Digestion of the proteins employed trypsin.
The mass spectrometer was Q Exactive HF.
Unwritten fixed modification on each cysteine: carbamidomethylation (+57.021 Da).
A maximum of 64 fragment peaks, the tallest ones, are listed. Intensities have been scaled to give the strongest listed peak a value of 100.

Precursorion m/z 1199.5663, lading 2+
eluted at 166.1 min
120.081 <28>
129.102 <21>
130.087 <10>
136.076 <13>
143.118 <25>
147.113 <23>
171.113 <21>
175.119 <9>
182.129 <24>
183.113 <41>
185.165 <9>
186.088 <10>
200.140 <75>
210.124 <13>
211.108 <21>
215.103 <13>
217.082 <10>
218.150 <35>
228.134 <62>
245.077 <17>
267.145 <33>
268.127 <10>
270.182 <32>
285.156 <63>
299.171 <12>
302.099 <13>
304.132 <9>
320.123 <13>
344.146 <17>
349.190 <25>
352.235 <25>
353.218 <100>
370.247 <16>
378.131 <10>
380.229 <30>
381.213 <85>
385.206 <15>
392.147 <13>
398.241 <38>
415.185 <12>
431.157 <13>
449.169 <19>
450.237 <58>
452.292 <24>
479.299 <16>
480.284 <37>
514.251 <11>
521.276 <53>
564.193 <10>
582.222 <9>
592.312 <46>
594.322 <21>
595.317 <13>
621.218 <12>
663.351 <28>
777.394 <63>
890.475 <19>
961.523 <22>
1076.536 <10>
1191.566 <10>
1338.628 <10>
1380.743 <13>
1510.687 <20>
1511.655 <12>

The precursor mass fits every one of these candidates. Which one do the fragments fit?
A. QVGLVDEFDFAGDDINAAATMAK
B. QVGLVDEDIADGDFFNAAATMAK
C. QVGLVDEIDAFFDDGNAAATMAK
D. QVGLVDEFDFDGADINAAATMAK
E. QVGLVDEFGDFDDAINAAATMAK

The answer is QVGLVDEFGDFDDAINAAATMAK, option E. b and y ions that find a matching peak: 13 for A, 11 for B, 11 for C, 14 for D and 17 for E.

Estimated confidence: 99%
Assignments:
381.213 b4-NH3
200.140 a2
285.156 b3
777.394 y8
228.134 b2
450.237 y4
521.276 y5
592.312 y6
398.241 b4
480.284 b5-NH3
218.150 y2
267.145 b3-H2O
270.182 internal VGL
380.229 b4-H2O
120.081 immonium F
663.351 y7
349.190 y3
143.118 internal GL-CO
147.113 y1
961.523 y10
171.113 internal GL
129.102 y1-H2O
211.108 b2-NH3
594.322 b6-H2O
1510.687 y15
890.475 y9
449.169 internal DEFG
245.077 internal DE
344.146 internal VDE
370.247 a4
479.299 b5-H2O
385.206 internal GLVD
302.099 internal DDA
392.147 internal DEF
215.103 internal VD
320.123 internal FGD
210.124 b2-H2O
299.171 internal AIN
415.185 internal DDAI
186.088 internal NA
268.127 b3-NH3
130.087 y1-NH3
1191.566 y12
1338.628 y13
378.131 internal DFD
217.082 internal DE-CO
1076.536 y11
304.132 internal ATM